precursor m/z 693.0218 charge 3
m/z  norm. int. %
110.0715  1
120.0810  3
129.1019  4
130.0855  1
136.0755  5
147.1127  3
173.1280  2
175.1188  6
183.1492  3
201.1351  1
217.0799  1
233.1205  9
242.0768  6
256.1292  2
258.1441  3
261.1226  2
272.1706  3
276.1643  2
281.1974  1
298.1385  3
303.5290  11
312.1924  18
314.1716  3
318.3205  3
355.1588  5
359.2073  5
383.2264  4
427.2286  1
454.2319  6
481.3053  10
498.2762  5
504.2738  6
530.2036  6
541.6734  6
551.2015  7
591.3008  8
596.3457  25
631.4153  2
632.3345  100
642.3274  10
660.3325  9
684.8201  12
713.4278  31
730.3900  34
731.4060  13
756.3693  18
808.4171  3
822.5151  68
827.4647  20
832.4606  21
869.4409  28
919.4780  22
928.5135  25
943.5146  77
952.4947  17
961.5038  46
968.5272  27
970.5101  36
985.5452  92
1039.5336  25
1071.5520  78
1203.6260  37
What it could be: {"(fo)-LIYSHNLTSTSTVGAEVTR": "85%", "none of these": "15%"}
Mods: formylation on the N-terminus; Elemental formula: C89H145N25O32; Precursor error: -2.5 ppm; Share of listed intensity explained: 30%; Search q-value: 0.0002; Protein match: Uncharacterized protein (CHLRE_05g241950v5, A8I528); Observed mass: 2076.044 Da; Residues the ladder does not order: L1-H5, S9-T10, G14-A15, E16-V17
Ion assignments: [(175.1188, "y(1)"), (276.1643, "y(2)"), (504.2738, "y(4)"), (632.3345, "y(6)"), (731.4060, "y(7)"), (832.4606, "y(8)"), (919.4780, "y(9)"), (642.3274, "b(5)"), (756.3693, "b(6)"), (869.4409, "b(7)"), (970.5101, "b(8)"), (952.4947, "b(8)-H2O"), (1039.5336, "b(9)-H2O"), (258.1441, "TVG internal"), (110.0715, "imm. H"), (136.0755, "imm. Y")]

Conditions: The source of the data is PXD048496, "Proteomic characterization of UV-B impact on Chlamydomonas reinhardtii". Species: Chlamydomonas reinhardtii. Peptides were generated by digestion with trypsin. Acquired on Q Exactive HF.